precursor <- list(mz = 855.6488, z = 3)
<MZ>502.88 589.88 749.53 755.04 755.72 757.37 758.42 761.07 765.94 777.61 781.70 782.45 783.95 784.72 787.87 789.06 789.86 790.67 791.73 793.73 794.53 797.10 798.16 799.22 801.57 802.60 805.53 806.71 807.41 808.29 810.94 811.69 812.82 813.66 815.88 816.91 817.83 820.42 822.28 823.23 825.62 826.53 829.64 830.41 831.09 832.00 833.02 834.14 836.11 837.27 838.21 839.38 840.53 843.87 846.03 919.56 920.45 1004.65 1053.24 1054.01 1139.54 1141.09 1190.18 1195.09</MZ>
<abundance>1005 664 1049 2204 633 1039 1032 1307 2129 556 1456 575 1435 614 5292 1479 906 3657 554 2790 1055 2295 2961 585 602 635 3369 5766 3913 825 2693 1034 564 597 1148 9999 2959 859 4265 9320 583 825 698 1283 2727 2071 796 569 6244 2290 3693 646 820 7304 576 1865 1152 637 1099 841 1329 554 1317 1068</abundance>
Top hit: VSTGDTS(+79.97)PC(+57.02)GTEDSSPAS(+79.97)PMHER (confidence 0.50); or VSTGDTS(+79.97)PC(+57.02)GTEDSS(+79.97)PASPMHER (confidence 0.15); or VSTGDT(+79.97)SPC(+57.02)GTEDSSPAS(+79.97)PMHER (confidence 0.10); or VSTGDTS(+79.97)PC(+57.02)GTEDS(+79.97)SPASPMHER (confidence 0.05); or anything else (confidence 0.20)
Observed mass: 2563.925 Da
Marked peaks (top candidate): 589.88: y10++, 781.70: b15++ or y14-H2O++, 790.67: y14++, 793.73: y21+++, 823.23: prec-H3PO4+++, 836.11: y6+, 837.27: y6+ iso1, 919.56: y16++, 1053.24: y18++, 1139.54: y20++, 1141.09: y21-H3PO4++, 1190.18: y21++

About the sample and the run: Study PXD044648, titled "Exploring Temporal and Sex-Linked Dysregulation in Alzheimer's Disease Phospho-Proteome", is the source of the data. In terms of species, the sample is from Mus musculus. The peptides come from proteins digested with trypsin. Instrument: LTQ Orbitrap Elite (fragmentation by CID). Fragment masses are of low resolution, good to about 0.5 m/z.